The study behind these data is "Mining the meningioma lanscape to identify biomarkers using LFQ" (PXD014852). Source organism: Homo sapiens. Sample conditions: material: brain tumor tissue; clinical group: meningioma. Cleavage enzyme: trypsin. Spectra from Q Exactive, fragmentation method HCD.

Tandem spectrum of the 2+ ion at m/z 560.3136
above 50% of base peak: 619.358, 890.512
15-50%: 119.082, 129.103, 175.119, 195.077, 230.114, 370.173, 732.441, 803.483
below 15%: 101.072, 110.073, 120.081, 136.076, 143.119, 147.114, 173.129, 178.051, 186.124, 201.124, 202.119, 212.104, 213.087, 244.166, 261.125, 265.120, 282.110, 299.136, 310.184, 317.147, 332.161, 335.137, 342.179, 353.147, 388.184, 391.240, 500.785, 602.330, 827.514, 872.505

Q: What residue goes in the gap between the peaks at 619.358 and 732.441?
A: Observed 113.083, residue mass 113.084, matched to leucine or isoleucine (L/I).

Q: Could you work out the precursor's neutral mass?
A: 1118.613 Da, obtained as 2 × (m/z − 1.00728).

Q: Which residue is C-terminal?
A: Arginine, R.

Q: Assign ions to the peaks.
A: 175.119 y1 +R | 619.358 y5 | 310.184 y5²⁺ | 732.441 y6 +I | 803.483 y7 +A | 890.512 y8 +S | 230.114 b2 +TQ | 317.147 b3 +S | 388.184 b4 +A | 602.330 y5-NH3 | 872.505 y8-H2O | 500.785 y9-H2O²⁺ | 212.104 b2-H2O | 213.087 b2-NH3 | 299.136 b3-H2O | 370.173 b4-H2O | 202.119 a2 | 261.125 internal PY | 332.161 internal PYA | 101.072 immonium Q | 136.076 immonium Y

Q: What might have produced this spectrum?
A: TQSAIPYALR
Confidence: near certain
Lower-ranked matches: none

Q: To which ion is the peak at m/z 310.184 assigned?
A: m/z 310.184 is y5²⁺: the last 5 residues (PYALR), charge 2+.

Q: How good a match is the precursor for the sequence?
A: The error is +3.8 ppm, given a calculated m/z of 560.3115.

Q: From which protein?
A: Fibrinogen gamma chain (FGG, P02679), residues 264 to 273.

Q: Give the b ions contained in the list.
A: b2, b3 and b4.